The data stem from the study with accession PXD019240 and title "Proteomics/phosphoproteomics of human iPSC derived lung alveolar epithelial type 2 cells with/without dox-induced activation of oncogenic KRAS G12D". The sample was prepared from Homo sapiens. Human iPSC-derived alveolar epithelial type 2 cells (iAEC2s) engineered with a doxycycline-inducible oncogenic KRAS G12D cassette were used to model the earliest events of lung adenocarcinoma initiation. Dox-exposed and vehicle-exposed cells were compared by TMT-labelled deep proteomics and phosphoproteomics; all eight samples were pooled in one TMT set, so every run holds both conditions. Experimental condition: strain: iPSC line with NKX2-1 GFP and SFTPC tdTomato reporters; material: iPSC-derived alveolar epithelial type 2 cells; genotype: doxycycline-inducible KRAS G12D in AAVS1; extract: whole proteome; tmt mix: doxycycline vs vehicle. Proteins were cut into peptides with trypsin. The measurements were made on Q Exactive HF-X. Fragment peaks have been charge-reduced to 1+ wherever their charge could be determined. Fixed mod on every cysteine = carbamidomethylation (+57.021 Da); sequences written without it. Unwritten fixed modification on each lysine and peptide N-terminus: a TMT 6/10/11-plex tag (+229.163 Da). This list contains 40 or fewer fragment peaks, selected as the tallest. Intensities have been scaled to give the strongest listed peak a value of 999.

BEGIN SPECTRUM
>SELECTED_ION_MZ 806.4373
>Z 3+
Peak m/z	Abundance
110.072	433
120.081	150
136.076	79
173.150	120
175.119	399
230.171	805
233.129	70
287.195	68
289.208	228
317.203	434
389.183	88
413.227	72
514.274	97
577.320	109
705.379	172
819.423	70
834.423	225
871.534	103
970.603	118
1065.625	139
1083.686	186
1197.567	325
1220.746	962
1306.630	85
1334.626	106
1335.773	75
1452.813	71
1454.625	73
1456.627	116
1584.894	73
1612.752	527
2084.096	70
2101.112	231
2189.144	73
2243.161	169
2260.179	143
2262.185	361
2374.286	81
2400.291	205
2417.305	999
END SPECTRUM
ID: SPYQEFTDHLVKTHTR
Match confidence: 99%
Mods: only the fixed ones | Calculated mass: 2416.2905 Da | Mass error: -0.2 ppm | Matched intensity: 74% | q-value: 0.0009 | Protein match: Small ribosomal subunit protein uS5 (RPS2, P15880) | Protein positions: 264-279 | Taxon: Homo sapiens | Measured neutral mass: 2416.290 Da | Stretches of unproven order: P2-Y3, F6-T7, H14-T15
Annotated peaks:
  110.072 Imm-H
  120.081 Imm-F
  136.076 Imm-Y
  175.119 y1
  230.171 tag ion
  289.208 a1
  317.203 b1
  389.183 int(PYQ)
  413.227 y3
  514.274 y4
  577.320 b3
  705.379 b4
  834.423 b5
  871.534 y5
  970.603 y6
  1083.686 y7
  1197.567 b8
  1220.746 y8
  1306.630 a9
  1334.626 b9
  1335.773 y9
  2084.096 y15-NH3
  2101.112 y15
  2417.305 precursor